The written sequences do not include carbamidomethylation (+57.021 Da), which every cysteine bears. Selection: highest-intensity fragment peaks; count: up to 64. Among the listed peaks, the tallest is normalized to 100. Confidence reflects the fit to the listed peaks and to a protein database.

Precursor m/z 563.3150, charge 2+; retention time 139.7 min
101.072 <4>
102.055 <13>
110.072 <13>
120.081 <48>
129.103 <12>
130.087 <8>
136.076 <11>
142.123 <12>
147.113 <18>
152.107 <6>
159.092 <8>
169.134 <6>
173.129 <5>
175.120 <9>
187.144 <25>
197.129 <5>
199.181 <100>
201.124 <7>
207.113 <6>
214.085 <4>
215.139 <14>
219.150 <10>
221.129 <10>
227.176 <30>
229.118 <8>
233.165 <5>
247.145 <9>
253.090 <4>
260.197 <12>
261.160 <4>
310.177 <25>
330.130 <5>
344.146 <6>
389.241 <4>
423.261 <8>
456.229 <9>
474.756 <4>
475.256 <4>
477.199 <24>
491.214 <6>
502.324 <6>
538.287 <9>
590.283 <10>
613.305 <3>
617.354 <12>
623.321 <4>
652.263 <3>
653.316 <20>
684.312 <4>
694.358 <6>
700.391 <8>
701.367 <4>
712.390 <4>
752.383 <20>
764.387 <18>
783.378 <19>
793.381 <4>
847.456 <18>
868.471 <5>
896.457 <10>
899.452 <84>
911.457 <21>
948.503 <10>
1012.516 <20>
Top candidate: IIFVDDIYK
Assignment confidence: 0.99
Molecular formula: C55H84N10O15; Mass error: +3.3 ppm; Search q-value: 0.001; Protein: E3 ubiquitin-protein ligase UHRF (UHRF1, A0A8V1AJ28); Protein positions: 321-329; Precursor neutral mass: 1124.615 Da; Residues the ladder does not order: none
Explained peaks: 147.113 [y1]; 310.177 [y2]; 423.261 [y3]; 538.287 [y4]; 653.316 [y5]; 752.383 [y6]; 899.452 [y7]; 227.176 [b2]; 129.103 [y1-H2O]; 130.087 [y1-NH3]; 199.181 [a2]; 201.124 [internal DI-CO]; 219.150 [internal FV-CO]; 229.118 [internal DI]; 233.165 [internal IF-CO]; 247.145 [internal FV]; 261.160 [internal IF]; 330.130 [internal VDD]; 344.146 [internal DDI]; 475.256 [internal IFVD]; 477.199 [internal FVDD]; 120.081 [F immonium]; 136.076 [Y immonium]

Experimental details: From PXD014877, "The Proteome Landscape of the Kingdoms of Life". Recorded for this sample: organism: Gallus gallus; fraction: high-pH fraction 7. Digestion of the proteins employed trypsin. Peptides were fragmented with HCD and the spectra were recorded on Q Exactive.